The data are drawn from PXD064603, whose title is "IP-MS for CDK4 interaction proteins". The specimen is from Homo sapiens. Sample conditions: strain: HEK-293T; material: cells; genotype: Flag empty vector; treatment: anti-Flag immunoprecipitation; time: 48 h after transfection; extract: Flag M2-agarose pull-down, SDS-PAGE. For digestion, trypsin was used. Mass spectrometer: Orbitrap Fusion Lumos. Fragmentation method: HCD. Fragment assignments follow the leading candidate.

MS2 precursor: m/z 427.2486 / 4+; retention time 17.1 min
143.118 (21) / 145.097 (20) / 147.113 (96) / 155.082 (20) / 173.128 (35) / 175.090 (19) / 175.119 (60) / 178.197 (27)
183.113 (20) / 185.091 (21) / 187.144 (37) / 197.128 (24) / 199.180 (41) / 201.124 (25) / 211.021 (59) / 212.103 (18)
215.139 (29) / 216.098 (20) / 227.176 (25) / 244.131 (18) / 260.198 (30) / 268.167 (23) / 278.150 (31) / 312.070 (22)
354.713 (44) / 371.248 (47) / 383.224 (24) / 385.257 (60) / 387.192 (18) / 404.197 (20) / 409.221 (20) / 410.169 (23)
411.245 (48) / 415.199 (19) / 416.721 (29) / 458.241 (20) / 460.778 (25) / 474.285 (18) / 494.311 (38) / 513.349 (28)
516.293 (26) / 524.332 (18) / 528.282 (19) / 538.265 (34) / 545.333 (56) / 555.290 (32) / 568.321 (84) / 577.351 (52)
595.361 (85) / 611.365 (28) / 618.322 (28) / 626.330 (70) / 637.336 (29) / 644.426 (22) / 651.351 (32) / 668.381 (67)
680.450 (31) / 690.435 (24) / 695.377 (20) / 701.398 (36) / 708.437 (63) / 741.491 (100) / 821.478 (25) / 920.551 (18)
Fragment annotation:
175.12 y1 +R
385.26 y3 +PL
513.35 y4 +K
821.48 y6 +NH[Carbamidomethyl]
411.25 y6²⁺
920.55 y7 +V
460.78 y7²⁺
568.32 y9²⁺ +SQ
668.38 y11²⁺ +SI
215.14 b2 +LT
516.29 y8-NH3²⁺
197.13 b2-H2O
187.14 a2
244.13 int. GVS
Candidates, best first: {"LTGVSISQVNH[Carbamidomethyl]KPLR": 0.70}
Precursor neutral mass: 1704.965 Da